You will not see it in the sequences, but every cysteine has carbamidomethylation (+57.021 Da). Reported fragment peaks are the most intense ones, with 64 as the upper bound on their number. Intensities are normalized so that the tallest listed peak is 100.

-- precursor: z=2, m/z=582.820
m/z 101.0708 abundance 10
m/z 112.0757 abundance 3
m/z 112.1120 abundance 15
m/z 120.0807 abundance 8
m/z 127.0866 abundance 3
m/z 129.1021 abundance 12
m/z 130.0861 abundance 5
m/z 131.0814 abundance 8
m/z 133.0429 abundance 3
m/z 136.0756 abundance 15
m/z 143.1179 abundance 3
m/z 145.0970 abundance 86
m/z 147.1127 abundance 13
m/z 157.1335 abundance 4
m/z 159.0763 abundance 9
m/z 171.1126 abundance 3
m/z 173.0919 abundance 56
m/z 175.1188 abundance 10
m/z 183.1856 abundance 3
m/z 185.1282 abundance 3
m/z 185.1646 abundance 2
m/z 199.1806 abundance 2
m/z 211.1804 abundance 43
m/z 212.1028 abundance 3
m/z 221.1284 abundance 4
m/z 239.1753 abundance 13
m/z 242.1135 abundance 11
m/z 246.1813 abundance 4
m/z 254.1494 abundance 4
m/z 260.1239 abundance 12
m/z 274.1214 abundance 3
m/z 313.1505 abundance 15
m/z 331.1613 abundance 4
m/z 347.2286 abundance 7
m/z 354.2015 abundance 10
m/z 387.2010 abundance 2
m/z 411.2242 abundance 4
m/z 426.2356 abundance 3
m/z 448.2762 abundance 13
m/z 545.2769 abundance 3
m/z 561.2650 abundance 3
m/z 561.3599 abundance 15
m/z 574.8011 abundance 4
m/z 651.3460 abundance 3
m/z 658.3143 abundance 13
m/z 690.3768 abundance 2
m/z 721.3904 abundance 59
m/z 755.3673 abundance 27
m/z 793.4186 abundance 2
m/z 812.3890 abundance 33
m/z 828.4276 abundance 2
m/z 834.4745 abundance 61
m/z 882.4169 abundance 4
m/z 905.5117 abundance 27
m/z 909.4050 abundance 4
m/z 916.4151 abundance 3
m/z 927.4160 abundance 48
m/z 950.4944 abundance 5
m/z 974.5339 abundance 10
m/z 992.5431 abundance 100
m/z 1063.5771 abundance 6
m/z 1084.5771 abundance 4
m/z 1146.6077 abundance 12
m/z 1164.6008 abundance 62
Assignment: TASALCLTTVK (99%)
Modified residues: only the fixed ones
Bond coverage: 10 of 10
Observed mass: 1163.625 Da
Residues whose order the peaks leave open: none
Labelled peaks: 147.1127: y1; 246.1813: y2; 347.2286: y3; 448.2762: y4; 561.3599: y5; 721.3904: y6; 834.4745: y7; 905.5117: y8; 992.5431: y9; 1063.5771: y10; 173.0919: b2; 260.1239: b3; 331.1613: b4; 129.1021: y1-H2O; 130.0861: y1-NH3; 974.5339: y9-H2O; 242.1135: b3-H2O; 313.1505: b4-H2O; 426.2356: b5-H2O; 145.0970: a2; 131.0814: internal AS-CO; 157.1335: internal AL-CO; 159.0763: internal AS; 185.1282: internal AL; 274.1214: internal LC; 133.0429: imm C(cam)

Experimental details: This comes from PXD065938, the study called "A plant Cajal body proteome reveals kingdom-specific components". The sample was sourced from Nicotiana benthamiana. The sample: material: leaf nuclear fractions and isolated Cajal bodies; extract: fluorescence-activated sorted nuclei and particles, crosslink reversed; method: label-free, Orbitrap Exploris 480, top20 HCD; pooled peak list. Proteolytic enzyme: trypsin. These are deconvoluted peaks, so an ion of higher charge, the precursor included, can appear at its 1+ m/z.